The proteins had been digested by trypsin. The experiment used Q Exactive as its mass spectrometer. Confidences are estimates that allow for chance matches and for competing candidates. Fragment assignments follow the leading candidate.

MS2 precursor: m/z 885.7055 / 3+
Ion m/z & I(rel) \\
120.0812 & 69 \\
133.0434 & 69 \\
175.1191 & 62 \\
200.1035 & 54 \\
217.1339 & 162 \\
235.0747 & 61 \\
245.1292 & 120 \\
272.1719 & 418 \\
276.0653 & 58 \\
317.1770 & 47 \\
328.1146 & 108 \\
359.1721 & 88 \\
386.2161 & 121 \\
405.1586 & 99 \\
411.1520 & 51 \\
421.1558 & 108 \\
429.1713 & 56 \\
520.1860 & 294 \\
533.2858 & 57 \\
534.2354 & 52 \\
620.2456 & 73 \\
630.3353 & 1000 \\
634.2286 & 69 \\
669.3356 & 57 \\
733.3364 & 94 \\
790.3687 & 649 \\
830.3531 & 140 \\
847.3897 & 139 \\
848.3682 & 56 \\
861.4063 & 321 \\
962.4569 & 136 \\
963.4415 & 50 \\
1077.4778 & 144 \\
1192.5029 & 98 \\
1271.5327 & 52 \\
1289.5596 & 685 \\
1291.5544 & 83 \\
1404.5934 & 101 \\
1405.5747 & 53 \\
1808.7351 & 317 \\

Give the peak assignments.
175.12	y(1) +R
272.17	y(2) +P
386.22	y(3) +N
533.29	y(4) +F
630.34	y(5) +P
790.37	y(6) +C[+57.0215]
861.41	y(7) +A
962.46	y(8) +T
1077.48	y(9) +D
1192.50	y(10) +D
1289.56	y(11) +P
1404.59	y(12) +D
1808.74	y(15) +PFC[+57.0215]
200.10	b(2) +AQ
620.25	b(5) +SM[+15.9949]W
733.34	b(6) +L
847.39	b(7) +N
1271.53	y(11)-H2O
669.34	b(6)-CH4SO
830.35	b(7)-NH3
217.13	PF-CO internal
235.07	SM[+15.9949] internal
245.13	PF internal
276.07	C[+57.0215]D internal
328.11	DPD internal
359.17	NPF internal
405.16	PFC[+57.0215] internal
421.16	SM[+15.9949]W internal
520.19	PFC[+57.0215]D internal
534.24	SM[+15.9949]WL internal
120.08	immonium F
133.04	immonium C(cam)

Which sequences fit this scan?
AQSM[+15.9949]WLNPFC[+57.0215]DPDDTAC[+57.0215]PFNPR - 99%